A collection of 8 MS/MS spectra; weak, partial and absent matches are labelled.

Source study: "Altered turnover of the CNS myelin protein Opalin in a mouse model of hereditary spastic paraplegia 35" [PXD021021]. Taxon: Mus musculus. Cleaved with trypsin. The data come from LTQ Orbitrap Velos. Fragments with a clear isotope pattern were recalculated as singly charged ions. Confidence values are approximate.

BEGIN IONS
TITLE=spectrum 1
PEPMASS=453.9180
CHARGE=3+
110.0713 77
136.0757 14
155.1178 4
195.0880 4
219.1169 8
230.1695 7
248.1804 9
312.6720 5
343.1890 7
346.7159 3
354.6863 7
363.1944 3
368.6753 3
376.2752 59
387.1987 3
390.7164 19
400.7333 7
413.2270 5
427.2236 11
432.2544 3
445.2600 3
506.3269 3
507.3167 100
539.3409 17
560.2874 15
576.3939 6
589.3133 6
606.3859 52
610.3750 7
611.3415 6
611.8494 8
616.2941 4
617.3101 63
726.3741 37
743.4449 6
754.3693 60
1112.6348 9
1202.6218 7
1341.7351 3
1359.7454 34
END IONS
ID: [TMT6plex]-TNN[Deamidated]GHVMK[TMT6plex]
Match confidence: 0.95
Close rivals: none in contention
Peak identities: 376.2752 y1, 507.3167 y2, 606.3859 y3, 743.4449 y4, 400.7333 y5++, 445.2600 b2, 560.2874 b3, 617.3101 b4, 754.3693 b5, 427.2236 b6++, 589.3133 a4, 726.3741 a5, 1359.7454 parent, 195.0880 internal GH, 110.0713 imm(H), 230.1695 whole tag

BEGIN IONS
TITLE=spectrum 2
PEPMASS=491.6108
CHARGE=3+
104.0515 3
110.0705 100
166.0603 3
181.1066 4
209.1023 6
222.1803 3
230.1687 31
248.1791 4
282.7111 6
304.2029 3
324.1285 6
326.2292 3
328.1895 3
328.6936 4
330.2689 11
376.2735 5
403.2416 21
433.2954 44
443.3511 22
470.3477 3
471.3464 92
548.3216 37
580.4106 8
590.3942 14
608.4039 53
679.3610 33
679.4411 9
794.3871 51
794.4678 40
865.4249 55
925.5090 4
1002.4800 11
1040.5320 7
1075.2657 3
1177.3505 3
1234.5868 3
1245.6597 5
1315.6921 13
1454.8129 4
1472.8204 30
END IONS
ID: K[TMT6plex]IHADMDGK[TMT6plex]
Match confidence: 0.90
Close rivals: none in contention
Peak identities: 376.2735 y1, 433.2954 y2, 548.3216 y3, 679.3610 y4, 794.3871 y5, 865.4249 y6, 1002.4800 y7, 471.3464 b2, 608.4039 b3, 679.4411 b4, 794.4678 b5, 925.5090 b6, 1040.5320 b7, 590.3942 b3-H2O, 330.2689 a1, 443.3511 a2, 580.4106 a3, 1472.8204 parent, 181.1066 internal HA-CO, 209.1023 internal HA, 324.1285 internal HAD, 104.0515 imm(M), 110.0705 imm(H), 230.1687 whole tag

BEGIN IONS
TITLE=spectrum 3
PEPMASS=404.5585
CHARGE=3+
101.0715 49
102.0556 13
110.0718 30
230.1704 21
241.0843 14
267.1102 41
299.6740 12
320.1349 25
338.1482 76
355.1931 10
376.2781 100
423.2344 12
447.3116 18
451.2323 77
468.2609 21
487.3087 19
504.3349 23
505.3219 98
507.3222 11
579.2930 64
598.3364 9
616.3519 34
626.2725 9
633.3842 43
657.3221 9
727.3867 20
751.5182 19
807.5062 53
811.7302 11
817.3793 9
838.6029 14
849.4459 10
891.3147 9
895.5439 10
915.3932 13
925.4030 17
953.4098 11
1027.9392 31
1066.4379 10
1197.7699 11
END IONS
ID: HEALQQEK[TMT6plex]
Match confidence: 0.99
Close rivals: none in contention
Peak identities: 376.2781 y1, 505.3219 y2, 633.3842 y3, 267.1102 b2, 338.1482 b3, 451.2323 b4, 579.2930 b5, 487.3087 y2-H2O, 616.3519 y3-NH3, 320.1349 b3-H2O, 423.2344 a4, 101.0715 imm(Q), 102.0556 imm(E), 110.0718 imm(H), 230.1704 whole tag

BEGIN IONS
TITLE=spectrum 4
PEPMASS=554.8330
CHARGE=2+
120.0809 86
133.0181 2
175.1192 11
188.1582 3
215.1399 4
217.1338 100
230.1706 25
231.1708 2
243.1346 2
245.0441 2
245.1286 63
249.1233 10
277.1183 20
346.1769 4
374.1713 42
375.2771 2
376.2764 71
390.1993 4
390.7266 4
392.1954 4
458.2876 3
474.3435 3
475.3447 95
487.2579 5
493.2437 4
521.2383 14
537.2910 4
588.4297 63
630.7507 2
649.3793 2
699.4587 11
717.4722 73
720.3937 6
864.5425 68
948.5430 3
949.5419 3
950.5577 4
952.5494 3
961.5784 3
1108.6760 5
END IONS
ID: FPFELVK[TMT6plex]
Match confidence: 0.80
Close rivals: FPFEIVK[TMT6plex] 0.20
Peak identities for the first candidate: 376.2764 y1, 475.3447 y2, 588.4297 y3, 717.4722 y4, 864.5425 y5, 245.1286 b2, 392.1954 b3, 521.2383 b4, 699.4587 y4-H2O, 217.1338 a2, 493.2437 a4, 215.1399 internal EL-CO, 243.1346 internal EL, 249.1233 internal FE-CO, 277.1183 internal FE, 374.1713 internal PFE, 487.2579 internal PFEL, 120.0809 imm(F), 230.1706 whole tag

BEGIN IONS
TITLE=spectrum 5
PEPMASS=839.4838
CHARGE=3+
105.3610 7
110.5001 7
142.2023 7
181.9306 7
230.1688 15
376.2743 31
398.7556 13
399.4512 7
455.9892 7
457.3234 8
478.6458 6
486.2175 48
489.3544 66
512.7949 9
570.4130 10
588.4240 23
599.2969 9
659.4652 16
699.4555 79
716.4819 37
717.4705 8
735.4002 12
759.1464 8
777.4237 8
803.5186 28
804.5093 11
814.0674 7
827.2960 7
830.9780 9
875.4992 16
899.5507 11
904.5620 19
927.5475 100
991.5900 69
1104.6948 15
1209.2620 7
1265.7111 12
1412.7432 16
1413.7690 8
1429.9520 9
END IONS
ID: K[TMT6plex]VLEPMPSTAEISTSGAVLK[TMT6plex]
Match confidence: 0.90
Close rivals: [TMT6plex]-KVLEPMPSTAEISTSGAVLK[TMT6plex] 0.10
Peak identities for the first candidate: 376.2743 y1, 489.3544 y2, 588.4240 y3, 659.4652 y4, 716.4819 y5, 803.5186 y6, 904.5620 y7, 991.5900 y8, 457.3234 b2, 570.4130 b3, 699.4555 b4, 398.7556 b5++, 927.5475 b6, 512.7949 b7++, 1412.7432 b11, 1265.7111 b10-H2O, 899.5507 a6, 486.2175 internal PSTAE, 599.2969 internal PSTAEI, 230.1688 whole tag

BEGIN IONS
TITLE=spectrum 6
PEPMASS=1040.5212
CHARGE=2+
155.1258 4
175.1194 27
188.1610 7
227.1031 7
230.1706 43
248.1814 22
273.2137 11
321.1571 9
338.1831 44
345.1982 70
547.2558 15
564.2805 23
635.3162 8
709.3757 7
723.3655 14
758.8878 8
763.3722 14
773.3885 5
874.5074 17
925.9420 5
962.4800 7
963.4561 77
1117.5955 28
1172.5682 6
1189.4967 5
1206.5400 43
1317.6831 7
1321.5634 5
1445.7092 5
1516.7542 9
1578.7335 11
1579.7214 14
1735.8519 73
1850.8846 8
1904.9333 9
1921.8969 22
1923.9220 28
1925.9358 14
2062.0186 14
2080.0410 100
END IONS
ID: [TMT6plex]-N[Deamidated]GK[TMT6plex]DQDAEQAPEYR
Match confidence: 0.99
Close rivals: none in contention
Peak identities: 175.1194 y1, 338.1831 y2, 564.2805 y4, 635.3162 y5, 763.3722 y6, 963.4561 y8, 1206.5400 y10, 1321.5634 y11, 1735.8519 y13, 345.1982 b1, 874.5074 b4, 1117.5955 b6, 1317.6831 b8, 723.3655 b9++, 1516.7542 b10, 758.8878 b10++, 321.1571 y2-NH3, 547.2558 y4-NH3, 2080.0410 parent, 227.1031 internal PE, 230.1706 whole tag

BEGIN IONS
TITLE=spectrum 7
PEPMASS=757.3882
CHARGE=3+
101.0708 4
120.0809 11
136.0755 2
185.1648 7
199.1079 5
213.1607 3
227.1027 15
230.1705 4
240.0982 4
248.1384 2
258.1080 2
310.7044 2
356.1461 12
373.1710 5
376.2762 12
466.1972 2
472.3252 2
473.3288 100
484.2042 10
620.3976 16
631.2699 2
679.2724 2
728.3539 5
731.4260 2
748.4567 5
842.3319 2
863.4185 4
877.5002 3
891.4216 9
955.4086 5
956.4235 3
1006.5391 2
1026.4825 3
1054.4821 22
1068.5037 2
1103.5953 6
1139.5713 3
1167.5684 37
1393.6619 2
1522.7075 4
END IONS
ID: VLGFC[Propionamide]HYYLPEEQFPK[TMT6plex]
Match confidence: 0.99
Close rivals: none in contention
Peak identities: 376.2762 y1, 473.3288 y2, 620.3976 y3, 310.7044 y3++, 748.4567 y4, 877.5002 y5, 1006.5391 y6, 1103.5953 y7, 213.1607 b2, 728.3539 b6, 891.4216 b7, 1054.4821 b8, 1167.5684 b9, 1393.6619 b11, 1522.7075 b12, 731.4260 y4-NH3, 185.1648 a2, 863.4185 a7, 1026.4825 a8, 1139.5713 a9, 199.1079 internal PE-CO, 227.1027 internal PE, 240.0982 internal EQ-H2O, 258.1080 internal EQ, 356.1461 internal PEE, 484.2042 internal PEEQ, 631.2699 internal PEEQF, 101.0708 imm(Q), 120.0809 imm(F), 136.0755 imm(Y), 230.1705 whole tag

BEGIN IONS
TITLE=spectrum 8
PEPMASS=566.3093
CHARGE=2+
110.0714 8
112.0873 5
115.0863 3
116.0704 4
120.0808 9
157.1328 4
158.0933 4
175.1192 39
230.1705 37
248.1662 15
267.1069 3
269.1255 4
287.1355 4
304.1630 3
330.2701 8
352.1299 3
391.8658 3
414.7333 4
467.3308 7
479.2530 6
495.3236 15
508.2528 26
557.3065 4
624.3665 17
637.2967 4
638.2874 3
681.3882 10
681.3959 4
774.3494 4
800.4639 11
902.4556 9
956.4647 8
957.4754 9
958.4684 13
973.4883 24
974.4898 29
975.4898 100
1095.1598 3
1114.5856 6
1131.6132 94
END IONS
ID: K[TMT6plex]HEGFER
Match confidence: 0.70
Close rivals: [TMT6plex]-KHEGFER 0.20
Peak identities for the first candidate: 175.1192 y1, 304.1630 y2, 508.2528 y4, 637.2967 y5, 774.3494 y6, 495.3236 b2, 624.3665 b3, 681.3882 b4, 414.7333 b5++, 479.2530 b6++, 158.0933 y1-NH3, 287.1355 y2-NH3, 330.2701 a1, 467.3308 a2, 557.3065 parent-H2O++, 1131.6132 parent, 110.0714 imm(H), 112.0873 imm(R-NH3), 120.0808 imm(F), 230.1705 whole tag